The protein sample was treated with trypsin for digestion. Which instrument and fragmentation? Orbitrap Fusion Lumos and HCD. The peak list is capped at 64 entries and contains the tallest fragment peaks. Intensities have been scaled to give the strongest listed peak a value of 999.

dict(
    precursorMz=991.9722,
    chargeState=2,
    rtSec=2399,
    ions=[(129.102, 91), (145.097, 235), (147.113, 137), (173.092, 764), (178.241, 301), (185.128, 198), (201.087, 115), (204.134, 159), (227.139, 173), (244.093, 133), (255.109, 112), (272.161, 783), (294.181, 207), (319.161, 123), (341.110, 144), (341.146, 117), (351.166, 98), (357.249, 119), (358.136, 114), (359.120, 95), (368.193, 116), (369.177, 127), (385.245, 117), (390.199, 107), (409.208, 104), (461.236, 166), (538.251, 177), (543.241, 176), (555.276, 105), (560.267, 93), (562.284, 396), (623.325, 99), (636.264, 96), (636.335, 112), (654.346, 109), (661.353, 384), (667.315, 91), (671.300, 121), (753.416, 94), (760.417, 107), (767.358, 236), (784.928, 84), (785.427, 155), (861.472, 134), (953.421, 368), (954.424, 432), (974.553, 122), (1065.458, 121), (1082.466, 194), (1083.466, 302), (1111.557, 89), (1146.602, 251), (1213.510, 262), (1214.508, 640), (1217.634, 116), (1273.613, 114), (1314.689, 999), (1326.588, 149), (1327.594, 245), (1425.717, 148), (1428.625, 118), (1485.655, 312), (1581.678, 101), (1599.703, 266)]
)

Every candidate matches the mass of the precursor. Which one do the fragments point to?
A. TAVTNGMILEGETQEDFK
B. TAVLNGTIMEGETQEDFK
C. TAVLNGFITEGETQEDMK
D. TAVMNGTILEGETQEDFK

TAVLNGTIMEGETQEDFK, listed as B.

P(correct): 99%
Marked peaks: y1 147.113; y2 294.181; y3 409.208; y4 538.251; y6 767.358; y8 953.421; y9 1082.466; y10 1213.510; y11 1326.588; b2 173.092; b3 272.161; b4 385.245; y1-18 129.102; y14-17 1581.678; b8-17 753.416; a2 145.097; a4 357.249; y8+i 954.424